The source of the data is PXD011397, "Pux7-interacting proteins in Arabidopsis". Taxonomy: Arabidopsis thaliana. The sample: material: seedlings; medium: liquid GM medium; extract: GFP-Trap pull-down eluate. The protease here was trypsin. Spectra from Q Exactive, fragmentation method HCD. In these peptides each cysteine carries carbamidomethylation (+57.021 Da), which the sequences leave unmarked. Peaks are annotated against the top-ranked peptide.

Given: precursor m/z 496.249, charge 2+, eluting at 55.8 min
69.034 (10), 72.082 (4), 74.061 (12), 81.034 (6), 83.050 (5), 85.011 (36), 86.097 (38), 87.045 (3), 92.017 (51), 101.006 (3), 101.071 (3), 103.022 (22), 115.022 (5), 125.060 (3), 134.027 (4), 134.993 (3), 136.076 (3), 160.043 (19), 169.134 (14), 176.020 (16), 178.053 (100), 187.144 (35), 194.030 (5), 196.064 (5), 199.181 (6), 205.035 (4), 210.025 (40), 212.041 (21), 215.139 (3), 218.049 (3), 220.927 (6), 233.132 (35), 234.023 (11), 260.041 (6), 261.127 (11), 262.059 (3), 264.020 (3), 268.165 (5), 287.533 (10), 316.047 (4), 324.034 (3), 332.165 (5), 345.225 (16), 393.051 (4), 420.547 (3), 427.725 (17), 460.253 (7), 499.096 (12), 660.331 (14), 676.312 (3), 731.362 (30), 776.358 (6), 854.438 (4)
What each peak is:
  345.23 y3 +IGR
  460.25 y4 +D
  660.33 y6 +AE
  731.36 y7 +A
  261.13 b2 +M[Oxidation]I
  332.17 b3 +A
  268.17 b3-CH4SO
  233.13 a2
  86.10 imm(L/I)
Best match: M[Oxidation]IAAEDIGR
Confidence: almost certain
Mods: oxidation on M1
Calculated mass: 990.4804 Da
Share of listed intensity explained: 23%
Backbone bonds with an ion: 4 of 8
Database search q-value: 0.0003
Precursor neutral mass: 990.483 Da
Order taken from the database: M1-I2, A4-E5, I7-R9